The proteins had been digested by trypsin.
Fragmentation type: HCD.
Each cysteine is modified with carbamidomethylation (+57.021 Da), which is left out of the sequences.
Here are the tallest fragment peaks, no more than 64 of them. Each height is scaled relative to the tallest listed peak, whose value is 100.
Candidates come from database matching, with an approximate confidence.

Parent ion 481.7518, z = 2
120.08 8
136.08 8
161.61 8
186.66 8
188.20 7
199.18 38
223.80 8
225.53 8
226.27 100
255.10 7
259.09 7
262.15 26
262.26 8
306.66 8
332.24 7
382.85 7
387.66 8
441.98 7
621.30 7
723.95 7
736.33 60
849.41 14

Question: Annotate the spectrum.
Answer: y2+ +SR 262.15, y5+ +MLD 621.30, y6+ +D 736.33, y7+ +I 849.41, a2+ 199.18

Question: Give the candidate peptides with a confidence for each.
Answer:
1. LIDMLDSR (confidence 0.99)

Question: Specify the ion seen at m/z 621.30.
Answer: The identity of the m/z 621.30 peak is y5+: the last 5 residues (MLDSR), charge 1+.